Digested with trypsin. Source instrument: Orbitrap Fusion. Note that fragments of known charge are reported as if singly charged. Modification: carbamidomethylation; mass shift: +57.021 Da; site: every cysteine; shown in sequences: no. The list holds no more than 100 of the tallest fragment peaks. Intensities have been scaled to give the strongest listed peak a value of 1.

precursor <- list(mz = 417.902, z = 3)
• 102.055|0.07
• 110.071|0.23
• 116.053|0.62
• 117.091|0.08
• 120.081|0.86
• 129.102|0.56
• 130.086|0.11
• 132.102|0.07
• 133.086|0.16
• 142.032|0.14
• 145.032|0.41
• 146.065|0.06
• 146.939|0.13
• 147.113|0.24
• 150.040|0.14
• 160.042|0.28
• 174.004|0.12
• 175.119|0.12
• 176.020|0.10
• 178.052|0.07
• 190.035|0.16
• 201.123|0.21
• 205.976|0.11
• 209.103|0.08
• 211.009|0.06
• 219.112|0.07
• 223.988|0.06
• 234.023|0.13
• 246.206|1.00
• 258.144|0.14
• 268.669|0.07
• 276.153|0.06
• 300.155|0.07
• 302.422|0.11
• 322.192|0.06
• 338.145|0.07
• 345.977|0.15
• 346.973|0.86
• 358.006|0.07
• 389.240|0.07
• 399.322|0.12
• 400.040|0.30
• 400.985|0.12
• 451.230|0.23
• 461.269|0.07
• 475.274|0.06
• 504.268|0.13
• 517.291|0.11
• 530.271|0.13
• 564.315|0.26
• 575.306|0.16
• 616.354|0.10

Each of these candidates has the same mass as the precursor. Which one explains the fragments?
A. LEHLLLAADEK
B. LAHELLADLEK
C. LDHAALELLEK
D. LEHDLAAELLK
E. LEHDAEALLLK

B, sequence LAHELLADLEK. Matched ions (b and y): 2 for A, 8 for B, 4 for C, 1 for D and 1 for E.

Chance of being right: 0.99
Marked peaks: {"129.102": "y1-H2O", "564.315": "b5", "147.113": "y1", "110.071": "imm H", "451.230": "b4", "575.306": "y5", "258.144": "y2-H2O", "504.268": "y4", "130.086": "y1-NH3", "389.240": "y3", "102.055": "imm E", "276.153": "y2", "322.192": "b3"}